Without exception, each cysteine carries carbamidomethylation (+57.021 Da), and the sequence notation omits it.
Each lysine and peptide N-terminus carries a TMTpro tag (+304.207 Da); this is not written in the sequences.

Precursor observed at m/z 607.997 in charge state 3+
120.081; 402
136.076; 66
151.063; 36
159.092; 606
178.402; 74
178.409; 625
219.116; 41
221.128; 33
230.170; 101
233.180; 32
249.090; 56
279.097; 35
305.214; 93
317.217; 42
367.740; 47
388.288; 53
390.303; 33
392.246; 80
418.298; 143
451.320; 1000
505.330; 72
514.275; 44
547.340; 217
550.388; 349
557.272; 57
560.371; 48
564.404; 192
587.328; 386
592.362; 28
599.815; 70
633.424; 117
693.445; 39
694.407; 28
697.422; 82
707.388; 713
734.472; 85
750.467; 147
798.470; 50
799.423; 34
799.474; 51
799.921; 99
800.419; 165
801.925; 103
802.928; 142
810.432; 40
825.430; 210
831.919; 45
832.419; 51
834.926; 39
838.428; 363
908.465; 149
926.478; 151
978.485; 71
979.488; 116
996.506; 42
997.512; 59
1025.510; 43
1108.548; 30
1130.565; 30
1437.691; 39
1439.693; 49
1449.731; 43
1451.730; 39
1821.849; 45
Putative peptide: SISDMWTM[+15.9949]VK
Probability correct: 99%
Competing matches: nothing close
Elemental formula: C68[13C]14H134N14[15N]4O23S2 | Calculated monoisotopic mass: 1820.9662 Da | Explained intensity: 44% | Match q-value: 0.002 | Source protein: Nuclear pore complex protein Nup93 (NUP93, Q8N1F7) | Protein positions: 219-228 | Residues the ladder does not order: none
Peak labels: {"451.320": "y1", "707.388": "b4", "159.092": "immonium W", "838.428": "b5", "550.388": "y2", "633.424": "y3-CH4SO", "305.214": "intact tag", "734.472": "y4-CH4SO", "697.422": "y3", "392.246": "b1", "505.330": "b2", "799.474": "y4 13C", "798.470": "y4", "810.432": "a5", "592.362": "b3"}

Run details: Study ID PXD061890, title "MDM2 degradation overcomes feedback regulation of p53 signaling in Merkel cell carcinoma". Source species: Homo sapiens. The protein sample was treated with trypsin for digestion. The spectra come from Orbitrap Fusion Lumos, and fragmentation was by HCD.